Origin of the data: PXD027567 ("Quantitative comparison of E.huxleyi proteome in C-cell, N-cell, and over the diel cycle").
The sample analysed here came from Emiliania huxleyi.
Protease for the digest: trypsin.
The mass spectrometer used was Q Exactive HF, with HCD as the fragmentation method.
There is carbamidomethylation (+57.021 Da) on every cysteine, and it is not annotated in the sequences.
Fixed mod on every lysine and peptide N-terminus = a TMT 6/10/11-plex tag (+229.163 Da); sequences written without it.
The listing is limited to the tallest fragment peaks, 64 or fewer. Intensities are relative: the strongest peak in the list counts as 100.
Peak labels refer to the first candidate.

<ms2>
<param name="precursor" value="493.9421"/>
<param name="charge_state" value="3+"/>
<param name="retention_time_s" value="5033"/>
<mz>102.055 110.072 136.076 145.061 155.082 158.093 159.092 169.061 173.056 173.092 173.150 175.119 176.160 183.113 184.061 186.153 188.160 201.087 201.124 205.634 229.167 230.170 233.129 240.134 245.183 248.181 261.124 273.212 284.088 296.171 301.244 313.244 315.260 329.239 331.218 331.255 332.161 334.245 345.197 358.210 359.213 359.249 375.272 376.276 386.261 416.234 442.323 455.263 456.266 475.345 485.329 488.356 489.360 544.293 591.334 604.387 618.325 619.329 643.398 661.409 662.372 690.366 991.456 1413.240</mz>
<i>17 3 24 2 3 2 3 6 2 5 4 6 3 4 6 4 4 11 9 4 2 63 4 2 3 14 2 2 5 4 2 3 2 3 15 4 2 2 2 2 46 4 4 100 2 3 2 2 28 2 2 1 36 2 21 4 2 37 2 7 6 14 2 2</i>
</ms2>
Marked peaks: 376.276 y1, 489.360 y2, 245.183 y2²⁺, 604.387 y3, 661.409 y4, 359.213 b1, 456.266 b2, 619.329 b3, 690.366 b4, 991.456 b7, 359.249 y1-NH3, 643.398 y4-H2O, 331.218 a1, 591.334 a3, 662.372 a4, 145.061 int GD-CO, 173.056 int GD, 173.092 int AE-CO, 201.087 int AE, 233.129 int PY-CO, 261.124 int PY, 332.161 int PYA, 102.055 E immonium, 136.076 Y immonium, 230.170 intact tag
Proposed peptide: EPYAEGDLK [high, 99%]
Mass error: +1.5 ppm
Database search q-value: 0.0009
Neutral mass: 1478.804 Da
Residues the ladder does not order: none